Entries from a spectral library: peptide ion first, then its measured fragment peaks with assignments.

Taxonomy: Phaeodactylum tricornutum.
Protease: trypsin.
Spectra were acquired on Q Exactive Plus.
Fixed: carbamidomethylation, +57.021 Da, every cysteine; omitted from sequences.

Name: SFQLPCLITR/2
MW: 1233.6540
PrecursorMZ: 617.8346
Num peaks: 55
86.097 10 imm. L/I
87.056 2
101.071 54 imm. Q
102.055 1
120.080 11 imm. F
129.065 3
129.102 2
136.075 2
141.065 1
143.117 6
158.092 1 y1-NH3
159.076 1
162.091 2
171.112 2
175.118 9 y1
187.071 1
196.144 3
197.128 5
207.112 53 a2
214.154 9 int. QL-CO
224.138 2
225.123 1
230.094 1 int. PC-CO
235.107 21 b2
242.149 4 int. QL
252.133 4
258.089 5 int. PC
259.140 1 y2-NH3
276.133 5 int. FQ
276.166 4 y2
280.164 1
294.180 2
335.171 1 a3
345.154 1 b3-H2O
363.165 22 b3
371.173 8 int. LPC
380.211 12 y6 2+
389.251 3 y3
431.229 1
456.262 1
476.247 3 b4
484.257 4 int. LPCL
491.777 3 y8-H2O 2+
502.333 3 y4
504.248 2
662.362 5 y5
668.406 3
742.388 3 y6-NH3
759.415 100 y6
855.470 1 y7-NH3
872.497 22 y7
927.485 1
982.548 1 y8-H2O
983.530 5 y8-NH3
1000.557 13 y8
Posterior probability: 99%

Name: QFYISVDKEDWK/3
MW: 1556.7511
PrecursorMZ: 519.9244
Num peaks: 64
120.080 36 imm. F
127.086 6
129.102 71 y1-H2O
130.086 18 y1-NH3
136.075 100 imm. Y
141.101 11
147.112 26 y1
155.081 12
157.133 7
159.091 18 imm. W
159.112 22
167.081 7
170.059 6
173.091 6
185.091 6
185.127 9
186.090 7
187.107 14
199.179 6
201.086 10
201.122 28
204.133 30
224.102 11
226.117 8
229.117 17
230.128 16
231.111 34
242.185 10
244.127 9
248.138 9 a2
249.158 26
258.123 17 b2-H2O
258.144 13
260.195 12
283.141 6
288.169 13
299.059 8
314.169 9
316.164 10 y2-NH3
317.216 16
333.190 44 y2
373.169 7 int. DKE
387.185 6
421.184 15 b3-H2O
428.247 7
448.217 7 y3
460.276 11
488.196 9 int. DKED
503.742 13 y8 2+
517.295 16
529.306 9
534.267 9 b4-H2O
559.250 7 y4-H2O
573.358 7
577.256 9 y4
603.285 11
642.390 6
674.289 19
705.352 11 y5
739.400 9
752.418 6
820.378 20 y6
835.404 6
1006.476 17 y8
Posterior probability: 99%

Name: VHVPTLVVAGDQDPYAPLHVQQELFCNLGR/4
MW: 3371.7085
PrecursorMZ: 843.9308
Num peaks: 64
120.081 67 imm. F
129.065 15 int. AG
129.102 56
130.086 10
136.075 100 imm. Y
143.118 32 int. VA-CO
147.113 18
159.076 10
159.091 23
167.092 12
169.097 11 int. AP
169.133 12
171.112 18 int. VA
175.119 36 y1
181.097 21 int. PT-H2O
183.112 11
183.149 17 int. PL-CO
185.128 11
185.164 12
187.143 11 int. TL-CO
199.107 10 int. PT
201.123 32
211.143 12 int. PL
212.102 13
215.139 15 int. TL
217.133 14 b4 2+
228.135 17 int. VQ
229.118 12
233.128 22 int. PY-CO
237.134 45 b2
243.133 10 int. EL
244.092 27 int. DQ
261.121 20 int. PY
270.108 11
294.180 13
301.113 17 int. GDQ
333.156 13
336.202 48 b3
348.202 10 int. PLH
394.124 14
411.260 14 int. VPTL
510.328 13 int. PTLVV
647.385 24 b6
649.296 13
746.453 32 b7
766.366 15 y6
776.349 10
855.945 15 y14 2+
856.444 21 y14 2+ M+1
879.447 13 y7
891.458 14 y15 2+
893.439 11
913.417 13
1008.494 10 y8
1021.508 12 y17 2+
1087.066 22
1087.552 18
1136.546 12 y9
1158.607 11
1159.627 15
1264.608 27 y10
1363.670 19 y11
1500.739 12 y12
1710.876 13 y14
Posterior probability: 99%

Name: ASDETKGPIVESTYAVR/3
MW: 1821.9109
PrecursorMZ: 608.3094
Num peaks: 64
129.102 100
130.086 20
131.081 15 a2
131.118 15
136.075 78 imm. Y
141.065 13 b2-H2O
141.102 13
143.117 20
147.112 33
155.081 13
157.133 13
159.076 44 b2
169.133 12
171.076 10
171.112 10
173.128 10
175.118 56 y1
183.112 10
185.092 15
187.071 39
187.143 11
197.127 14
201.122 16
204.133 10
209.139 10
212.102 12
226.118 12
242.113 13
242.149 26
244.128 10
252.097 10
253.080 29
264.133 13
270.106 20
272.171 14
288.202 16
303.176 10
339.177 13
345.223 14 y3
381.211 10
429.737 20
432.221 13
459.231 11
508.290 19 y4
587.351 27
649.303 14
664.371 16
696.366 43 y6
715.409 12
761.418 27
769.353 10
804.377 11
806.386 10
825.406 37 y7
843.465 10
858.468 47
868.420 13
899.448 12 b9
905.428 13
924.479 12 y8
945.504 15
958.493 20
1029.535 12
1191.629 14 y11
Posterior probability: 99%

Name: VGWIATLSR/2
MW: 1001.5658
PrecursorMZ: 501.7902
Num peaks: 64
70.065 26
72.081 77 imm. V
74.060 7 imm. T
84.044 8
84.081 12
86.096 82 imm. L/I
87.055 2
88.039 4
98.096 4
101.071 6
102.055 5
102.091 9
110.071 8
112.086 4 imm. R-NH3
120.080 19
127.086 2
129.102 25 a2
130.064 4
130.086 5
132.080 5
136.075 9
143.117 20
147.112 7
157.096 8 b2
157.133 2 int. IA-CO
158.091 5 y1-NH3
159.091 100 imm. W
170.059 7
171.111 2
173.128 2 int. LS-CO
175.118 21 y1
181.060 4
185.127 4 int. IA
185.164 5
187.085 14
187.142 2 int. TL-CO
197.127 2 int. TL-H2O
199.179 4
200.140 2
201.122 6 int. LS
215.138 4 int. TL
216.111 5 int. GW-CO
226.117 2
228.133 3
229.117 2
244.107 20 int. GW
244.165 4
245.123 5 y2-NH3
255.148 4
256.200 2
262.149 5 y2
268.164 4
272.174 17
343.173 18 b3
357.185 3
375.233 4 y3
415.228 3 y7-NH3 2+
476.281 19 y4
529.305 6 y5-H2O
547.316 75 y5
660.399 47 y6
763.349 4
846.479 6 y7
903.500 19 y8
Posterior probability: 99%